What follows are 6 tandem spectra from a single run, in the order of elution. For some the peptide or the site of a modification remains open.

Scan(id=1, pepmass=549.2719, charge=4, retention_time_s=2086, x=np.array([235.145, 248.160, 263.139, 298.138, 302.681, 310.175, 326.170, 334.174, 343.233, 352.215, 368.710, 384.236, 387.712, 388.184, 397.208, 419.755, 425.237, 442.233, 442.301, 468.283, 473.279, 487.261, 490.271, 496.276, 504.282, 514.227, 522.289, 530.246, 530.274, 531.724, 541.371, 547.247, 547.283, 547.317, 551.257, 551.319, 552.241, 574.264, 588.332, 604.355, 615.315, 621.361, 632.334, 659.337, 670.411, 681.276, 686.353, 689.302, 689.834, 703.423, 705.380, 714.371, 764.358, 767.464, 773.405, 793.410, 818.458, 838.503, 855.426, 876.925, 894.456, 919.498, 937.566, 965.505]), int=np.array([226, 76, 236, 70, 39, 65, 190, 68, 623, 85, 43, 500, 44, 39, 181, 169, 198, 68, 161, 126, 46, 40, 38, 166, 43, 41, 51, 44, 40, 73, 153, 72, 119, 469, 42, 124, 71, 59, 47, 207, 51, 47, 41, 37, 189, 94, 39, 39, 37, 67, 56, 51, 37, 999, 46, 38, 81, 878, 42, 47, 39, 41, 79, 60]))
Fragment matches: -
Likeliest peptide: none found

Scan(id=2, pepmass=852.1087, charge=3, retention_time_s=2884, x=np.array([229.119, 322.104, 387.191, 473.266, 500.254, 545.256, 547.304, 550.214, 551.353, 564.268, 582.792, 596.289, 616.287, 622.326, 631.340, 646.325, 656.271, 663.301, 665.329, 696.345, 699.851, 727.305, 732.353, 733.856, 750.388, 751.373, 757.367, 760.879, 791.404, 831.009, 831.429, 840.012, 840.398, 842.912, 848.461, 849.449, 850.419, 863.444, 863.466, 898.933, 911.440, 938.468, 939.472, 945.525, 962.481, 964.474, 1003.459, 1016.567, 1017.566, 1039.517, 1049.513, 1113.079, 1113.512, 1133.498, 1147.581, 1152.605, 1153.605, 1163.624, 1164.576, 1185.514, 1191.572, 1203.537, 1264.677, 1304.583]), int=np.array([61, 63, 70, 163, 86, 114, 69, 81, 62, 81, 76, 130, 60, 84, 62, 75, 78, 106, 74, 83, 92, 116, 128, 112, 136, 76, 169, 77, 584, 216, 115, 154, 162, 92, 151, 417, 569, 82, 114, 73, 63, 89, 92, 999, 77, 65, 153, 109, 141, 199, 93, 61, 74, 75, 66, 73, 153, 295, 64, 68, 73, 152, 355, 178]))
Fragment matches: -
Likeliest peptide: not identified

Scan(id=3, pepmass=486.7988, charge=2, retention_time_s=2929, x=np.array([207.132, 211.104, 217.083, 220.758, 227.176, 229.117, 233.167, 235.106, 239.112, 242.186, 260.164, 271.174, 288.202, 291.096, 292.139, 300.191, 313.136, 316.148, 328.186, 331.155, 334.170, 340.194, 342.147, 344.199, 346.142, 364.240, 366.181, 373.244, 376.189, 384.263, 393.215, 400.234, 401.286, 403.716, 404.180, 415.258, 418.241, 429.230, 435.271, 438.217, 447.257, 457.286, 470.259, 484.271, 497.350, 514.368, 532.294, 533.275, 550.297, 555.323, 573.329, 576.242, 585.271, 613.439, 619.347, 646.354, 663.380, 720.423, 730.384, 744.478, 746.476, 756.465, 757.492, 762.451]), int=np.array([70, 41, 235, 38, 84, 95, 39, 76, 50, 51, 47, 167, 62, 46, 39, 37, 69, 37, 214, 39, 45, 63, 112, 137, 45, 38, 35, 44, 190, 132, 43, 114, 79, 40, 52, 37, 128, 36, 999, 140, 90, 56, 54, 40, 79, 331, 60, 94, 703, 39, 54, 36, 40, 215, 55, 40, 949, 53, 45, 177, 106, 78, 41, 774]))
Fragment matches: y2 +IR at 288.20, y3 +L at 401.29, y4 +I at 514.37, y5 +V at 613.44, y6 +M at 744.48, b2 +EV at 229.12, y2-NH3 at 271.17, y3-NH3 at 384.26, b2-H2O at 211.10, b3-H2O at 342.15
Likeliest peptide: EVMVILIR (prob. 0.90)

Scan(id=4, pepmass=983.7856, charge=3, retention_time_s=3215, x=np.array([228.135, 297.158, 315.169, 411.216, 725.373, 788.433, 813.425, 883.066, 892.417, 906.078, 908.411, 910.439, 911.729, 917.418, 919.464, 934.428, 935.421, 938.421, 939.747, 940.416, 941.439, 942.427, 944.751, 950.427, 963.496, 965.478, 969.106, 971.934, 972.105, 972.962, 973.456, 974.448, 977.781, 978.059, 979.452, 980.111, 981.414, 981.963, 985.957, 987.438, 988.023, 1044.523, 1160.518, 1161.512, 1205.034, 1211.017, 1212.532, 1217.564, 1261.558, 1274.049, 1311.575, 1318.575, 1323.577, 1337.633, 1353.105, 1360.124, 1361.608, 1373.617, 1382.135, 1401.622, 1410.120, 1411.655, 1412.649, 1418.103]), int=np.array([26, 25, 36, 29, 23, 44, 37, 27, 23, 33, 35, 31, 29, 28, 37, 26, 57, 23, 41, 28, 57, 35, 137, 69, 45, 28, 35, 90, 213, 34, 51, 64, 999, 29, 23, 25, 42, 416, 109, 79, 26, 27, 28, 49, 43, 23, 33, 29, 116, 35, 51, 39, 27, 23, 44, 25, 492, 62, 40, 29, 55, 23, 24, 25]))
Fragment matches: -
Likeliest peptide: no confident match

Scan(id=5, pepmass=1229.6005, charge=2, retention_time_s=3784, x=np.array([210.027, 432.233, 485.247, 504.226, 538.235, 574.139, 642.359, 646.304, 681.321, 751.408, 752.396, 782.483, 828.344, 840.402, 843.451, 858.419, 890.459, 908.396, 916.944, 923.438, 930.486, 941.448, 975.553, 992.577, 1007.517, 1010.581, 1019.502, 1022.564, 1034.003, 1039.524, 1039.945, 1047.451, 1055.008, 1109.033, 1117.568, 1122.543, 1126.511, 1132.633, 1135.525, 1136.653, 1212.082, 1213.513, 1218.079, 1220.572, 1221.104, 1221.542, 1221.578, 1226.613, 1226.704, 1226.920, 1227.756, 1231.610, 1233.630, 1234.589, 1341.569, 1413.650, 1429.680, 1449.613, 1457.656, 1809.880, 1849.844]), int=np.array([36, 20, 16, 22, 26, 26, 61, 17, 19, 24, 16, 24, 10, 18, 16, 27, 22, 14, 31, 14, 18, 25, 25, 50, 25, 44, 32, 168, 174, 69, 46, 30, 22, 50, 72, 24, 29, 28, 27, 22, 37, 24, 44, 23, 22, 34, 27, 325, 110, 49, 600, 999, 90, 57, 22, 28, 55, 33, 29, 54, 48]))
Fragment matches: -
Likeliest peptide: unassigned

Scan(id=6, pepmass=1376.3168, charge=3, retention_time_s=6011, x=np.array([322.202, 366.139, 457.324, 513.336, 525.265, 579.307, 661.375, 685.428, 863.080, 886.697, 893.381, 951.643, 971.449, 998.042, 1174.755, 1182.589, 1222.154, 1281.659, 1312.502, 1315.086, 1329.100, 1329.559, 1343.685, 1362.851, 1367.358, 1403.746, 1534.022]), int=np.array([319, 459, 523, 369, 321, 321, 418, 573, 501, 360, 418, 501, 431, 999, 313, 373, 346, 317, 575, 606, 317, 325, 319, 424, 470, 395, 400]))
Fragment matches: y5 at 513.34, y7 +TA at 685.43, b11 at 1312.50
Likeliest peptide: NQDDFDEFSDVDELYSTLPLDEVEGLEDLVTAGPLVK (prob. 0.60)

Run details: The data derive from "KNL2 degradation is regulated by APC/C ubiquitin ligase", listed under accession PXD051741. The sample was sourced from Arabidopsis thaliana. Experimental condition: extract: IgG bead affinity purification, in-gel tryptic digest. Digestion of the proteins employed trypsin. Mass spectrometer used: maXis.